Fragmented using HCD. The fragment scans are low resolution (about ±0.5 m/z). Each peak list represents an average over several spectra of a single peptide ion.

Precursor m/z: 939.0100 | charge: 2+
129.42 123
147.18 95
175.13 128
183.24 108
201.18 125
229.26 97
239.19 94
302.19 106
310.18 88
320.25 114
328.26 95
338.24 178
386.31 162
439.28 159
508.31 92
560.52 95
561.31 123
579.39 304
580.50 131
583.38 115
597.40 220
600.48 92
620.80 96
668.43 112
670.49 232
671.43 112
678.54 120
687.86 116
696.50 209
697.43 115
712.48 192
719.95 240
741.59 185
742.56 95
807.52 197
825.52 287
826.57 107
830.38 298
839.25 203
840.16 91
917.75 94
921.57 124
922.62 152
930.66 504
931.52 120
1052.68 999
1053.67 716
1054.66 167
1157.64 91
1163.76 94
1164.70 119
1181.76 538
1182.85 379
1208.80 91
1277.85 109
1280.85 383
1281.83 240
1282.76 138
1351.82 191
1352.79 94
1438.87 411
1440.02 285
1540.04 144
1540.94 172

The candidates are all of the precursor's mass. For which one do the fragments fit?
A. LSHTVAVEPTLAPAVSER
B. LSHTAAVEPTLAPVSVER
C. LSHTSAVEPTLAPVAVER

C: LSHTSAVEPTLAPVAVER. Ion matches (b and y): 10 for A, 9 for B and 18 for C.

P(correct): 0.99
Peak assignments: 175.13 [y1]; 183.24 [b2-18]; 201.18 [b2]; 310.18 [a3]; 320.25 [b3-18]; 338.24 [b3]; 386.31 [y3-17]; 439.28 [b4]; 508.31 [b5-18]; 579.39 [b6-18]; 580.50 [b6-18 isotope]; 597.40 [b6]; 668.43 [a7]; 670.49 [y6]; 671.43 [y6 isotope]; 678.54 [b7-18]; 696.50 [b7]; 697.43 [b7 isotope]; 719.95 [y14^2+]; 741.59 [y7]; 742.56 [y7 isotope]; 807.52 [b8-18]; 825.52 [b8]; 826.57 [b8 isotope]; 839.25 [y16^2+]; 922.62 [b9]; 1052.68 [y10]; 1053.67 [y10 isotope]; 1163.76 [y11-18]; 1164.70 [y11-17]; 1181.76 [y11]; 1182.85 [y11 isotope]; 1280.85 [y12]; 1281.83 [y12 isotope]; 1351.82 [y13]; 1352.79 [y13 isotope]; 1438.87 [y14]; 1440.02 [y14 isotope]; 1540.04 [y15]; 1540.94 [y15 isotope]